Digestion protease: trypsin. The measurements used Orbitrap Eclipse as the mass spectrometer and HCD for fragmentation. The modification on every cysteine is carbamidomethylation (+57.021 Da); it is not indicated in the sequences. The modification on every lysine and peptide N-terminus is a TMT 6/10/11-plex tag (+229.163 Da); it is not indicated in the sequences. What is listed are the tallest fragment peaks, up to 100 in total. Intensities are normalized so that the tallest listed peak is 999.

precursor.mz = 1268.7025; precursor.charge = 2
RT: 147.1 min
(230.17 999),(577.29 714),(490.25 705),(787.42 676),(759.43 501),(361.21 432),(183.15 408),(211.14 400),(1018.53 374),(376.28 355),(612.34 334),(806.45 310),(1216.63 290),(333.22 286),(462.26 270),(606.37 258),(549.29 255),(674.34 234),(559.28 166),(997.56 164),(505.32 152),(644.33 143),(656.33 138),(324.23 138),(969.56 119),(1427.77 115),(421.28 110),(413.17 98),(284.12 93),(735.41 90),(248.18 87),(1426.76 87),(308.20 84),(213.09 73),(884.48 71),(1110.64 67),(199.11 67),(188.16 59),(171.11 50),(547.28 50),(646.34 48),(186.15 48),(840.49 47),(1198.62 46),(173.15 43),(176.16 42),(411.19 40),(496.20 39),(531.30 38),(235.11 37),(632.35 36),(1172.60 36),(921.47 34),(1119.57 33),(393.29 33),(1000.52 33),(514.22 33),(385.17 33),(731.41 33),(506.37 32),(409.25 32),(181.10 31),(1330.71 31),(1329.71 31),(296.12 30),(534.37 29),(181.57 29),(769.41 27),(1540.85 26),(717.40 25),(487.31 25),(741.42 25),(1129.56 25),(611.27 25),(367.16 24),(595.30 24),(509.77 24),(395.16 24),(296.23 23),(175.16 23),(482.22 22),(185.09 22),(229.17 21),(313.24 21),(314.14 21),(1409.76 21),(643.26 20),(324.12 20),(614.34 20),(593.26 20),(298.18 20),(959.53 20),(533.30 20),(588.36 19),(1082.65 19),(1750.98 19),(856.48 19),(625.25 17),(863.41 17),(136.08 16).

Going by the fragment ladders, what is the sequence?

A precursor at m/z 1268.7025 with charge 2+ means a neutral mass of 2535.390 Da.

The y series goes from the C-terminus, and its starting value is water plus a proton (19.018):
y1 376.28: +357.26 = K(+229.16)
y2 505.32: +129.04 = E
y3 606.37: +101.05 = T
y4 735.41: +129.04 = E
y5 806.45: +71.04 = A
y6 921.47: +115.02 = D
y7 1018.53: +97.06 = P
y8 1119.57: +101.04 = T
y9 1216.63: +97.06 = P
y10 1329.71: +113.08 = L/I
y11 1426.76: +97.05 = P
Remaining mass between the last y ion and MH+: 1109.64 = an unassigned stretch

b-ion ladder, read starting at the N-terminus, from a single proton (1.007):
b1 361.21: +360.20 = M with the terminal +229.16
b2 490.25: +129.04 = E
b3 577.29: +87.04 = S
b4 674.34: +97.05 = P
b5 787.42: +113.08 = L/I
b6 884.48: +97.06 = P
b7 997.56: +113.08 = L/I
b8 1110.64: +113.08 = L/I

The matched peptide is MESPIPILPLPTPDAETEK, calculated mass 2535.391 Da. Caveat: nothing in these steps tells L from I.

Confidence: 99%
Labelled peaks: 376.28 -> y1, 505.32 -> y2, 606.37 -> y3, 735.41 -> y4, 806.45 -> y5, 921.47 -> y6, 1018.53 -> y7, 1119.57 -> y8, 1216.63 -> y9, 1329.71 -> y10, 1426.76 -> y11, 361.21 -> b1, 490.25 -> b2, 577.29 -> b3, 674.34 -> b4, 787.42 -> b5, 884.48 -> b6, 997.56 -> b7, 1110.64 -> b8, 487.31 -> y2-18, 588.36 -> y3-18, 717.40 -> y4-18, 1000.52 -> y7-18, 1198.62 -> y9-18, 559.28 -> b3-18, 656.33 -> b4-18, 769.41 -> b5-18, 333.22 -> a1, 462.26 -> a2, 549.29 -> a3, 646.34 -> a4, 759.43 -> a5, 856.48 -> a6, 969.56 -> a7, 1082.65 -> a8, 171.11 -> int PT-28, 181.10 -> int PT-18, 183.15 -> int PI-28, 185.09 -> int SP, 199.11 -> int PT, 211.14 -> int PI, 213.09 -> int PD, 284.12 -> int PDA, 296.12 -> int ESP-18, 298.18 -> int SPI, 308.20 -> int PIP, 314.14 -> int ESP, 324.23 -> int IPI, 385.17 -> int TPDA, 409.25 -> int PLPT, 411.19 -> int PTPD, 413.17 -> int PDAE, 421.28 -> int PIPI, 482.22 -> int PTPDA, 514.22 -> int PDAET, 534.37 -> int PIPIL, 611.27 -> int PTPDAE, 643.26 -> int PDAETE, 230.17 -> tag ion, 1330.71 -> y10 iso1, 1427.77 -> y11 iso1